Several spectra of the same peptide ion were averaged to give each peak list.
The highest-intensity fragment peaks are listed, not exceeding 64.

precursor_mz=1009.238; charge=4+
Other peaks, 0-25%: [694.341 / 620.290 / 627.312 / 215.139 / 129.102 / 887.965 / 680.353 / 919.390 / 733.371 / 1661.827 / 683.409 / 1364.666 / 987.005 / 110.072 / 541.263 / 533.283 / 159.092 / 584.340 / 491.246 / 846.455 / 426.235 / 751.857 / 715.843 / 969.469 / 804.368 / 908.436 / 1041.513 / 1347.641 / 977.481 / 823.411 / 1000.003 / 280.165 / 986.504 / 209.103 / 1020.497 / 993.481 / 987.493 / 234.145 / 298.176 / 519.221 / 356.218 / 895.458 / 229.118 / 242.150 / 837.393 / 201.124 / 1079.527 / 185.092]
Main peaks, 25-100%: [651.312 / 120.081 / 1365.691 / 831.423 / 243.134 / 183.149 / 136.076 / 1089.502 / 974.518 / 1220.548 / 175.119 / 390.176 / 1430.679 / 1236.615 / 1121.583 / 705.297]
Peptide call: GDKLAVVSTANQDSPLMGEAISGASGFPIMGLDVWEHAY
ID confidence: high
Elemental formula: C178H273N45O58S2
Calculated mass: 4032.9238 Da
Stretches of unproven order: G1-V6, S8-F27, P28-I29, G31-L32, H37-Y39
Explained peaks:
imm H	110.07
imm F	120.08
imm Y	136.08
imm W	159.09
SPL-H2O internal	280.17
SPL internal	298.18
y3	390.18
y4	519.22
b6	584.34
PIMGLD internal	627.31
b7	683.41
y5	705.30
y12++	715.84
b15-H2O++	733.37
y6	804.37
y7	919.39
y9	1089.50
y10	1220.55
y12	1430.68

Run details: The analysed material came from Escherichia coli. How were the ions fragmented? By HCD.